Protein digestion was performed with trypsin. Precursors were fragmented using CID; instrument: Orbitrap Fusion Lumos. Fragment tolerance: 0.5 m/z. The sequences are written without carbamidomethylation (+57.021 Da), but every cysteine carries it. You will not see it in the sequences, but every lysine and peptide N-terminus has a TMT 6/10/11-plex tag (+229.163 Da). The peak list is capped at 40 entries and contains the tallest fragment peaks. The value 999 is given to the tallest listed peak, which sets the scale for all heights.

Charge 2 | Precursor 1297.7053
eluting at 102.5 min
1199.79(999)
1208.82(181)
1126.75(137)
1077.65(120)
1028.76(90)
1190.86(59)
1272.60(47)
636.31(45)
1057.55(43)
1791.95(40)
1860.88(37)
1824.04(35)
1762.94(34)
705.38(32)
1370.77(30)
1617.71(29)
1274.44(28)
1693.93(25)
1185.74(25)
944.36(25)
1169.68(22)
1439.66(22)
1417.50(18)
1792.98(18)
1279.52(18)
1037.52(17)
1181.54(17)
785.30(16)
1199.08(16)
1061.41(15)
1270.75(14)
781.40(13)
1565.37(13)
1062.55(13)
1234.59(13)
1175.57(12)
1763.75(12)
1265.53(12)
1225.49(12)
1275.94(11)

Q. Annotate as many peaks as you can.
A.
y3	636.31
y7	1370.77
y15(2+)	1126.75
b6	781.40
b7	944.36
b8	1057.55
b12	1791.95
y4-H3PO4	705.38
y7-H3PO4	1272.60
y8-H3PO4	1439.66
y15-H3PO4(2+)	1077.65
b12-H3PO4	1693.93
b13-H3PO4	1860.88
b14(2+) or y14-H3PO4(2+)	1028.76
b12 isotope	1792.98

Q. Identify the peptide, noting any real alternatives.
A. IPGGNIYIS[+79.9663]PLKS[+79.9663]PYK [high]

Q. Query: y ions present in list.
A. y3, y7 and y15.

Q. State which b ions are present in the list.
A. b6, b7, b8 and b12.

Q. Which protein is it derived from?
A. Retinoblastoma-associated protein (RB1, P06400), residues 799 to 814.

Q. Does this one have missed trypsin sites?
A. 1 missed: after K12.